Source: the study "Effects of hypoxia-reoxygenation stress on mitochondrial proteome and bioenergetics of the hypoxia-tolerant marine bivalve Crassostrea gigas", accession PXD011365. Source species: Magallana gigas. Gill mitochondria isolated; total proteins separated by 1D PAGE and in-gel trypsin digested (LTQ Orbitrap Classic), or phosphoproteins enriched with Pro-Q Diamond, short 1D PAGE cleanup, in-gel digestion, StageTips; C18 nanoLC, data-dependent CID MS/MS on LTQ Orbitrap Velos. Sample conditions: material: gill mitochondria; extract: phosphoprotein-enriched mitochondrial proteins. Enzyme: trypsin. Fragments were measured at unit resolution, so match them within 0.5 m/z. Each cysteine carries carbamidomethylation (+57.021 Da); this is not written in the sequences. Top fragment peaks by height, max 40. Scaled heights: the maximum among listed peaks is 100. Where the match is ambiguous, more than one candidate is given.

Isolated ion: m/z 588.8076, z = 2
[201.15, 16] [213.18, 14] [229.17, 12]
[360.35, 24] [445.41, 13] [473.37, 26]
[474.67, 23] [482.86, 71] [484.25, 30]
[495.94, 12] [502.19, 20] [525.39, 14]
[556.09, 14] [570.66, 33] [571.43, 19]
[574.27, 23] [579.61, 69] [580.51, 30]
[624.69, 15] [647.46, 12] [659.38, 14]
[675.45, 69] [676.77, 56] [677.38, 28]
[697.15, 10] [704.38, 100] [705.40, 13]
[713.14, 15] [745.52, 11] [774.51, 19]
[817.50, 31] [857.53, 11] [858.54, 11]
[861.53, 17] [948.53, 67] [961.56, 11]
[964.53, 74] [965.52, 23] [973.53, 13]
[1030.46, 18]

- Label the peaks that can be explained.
  574.27: y5; 675.45: y6 +T; 774.51: y7 +V; 861.53: y8 +S; 948.53: y9 +S; 229.17: b2 +DI; 502.19: b5 +SSV; 1030.46: b10; 484.25: b5-18; 201.15: a2 or y2-17; 579.61: prec-18^2+

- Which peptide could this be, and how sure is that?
  DISSVTDQLAK - 99%

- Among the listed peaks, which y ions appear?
  y5, y6, y7, y8 and y9.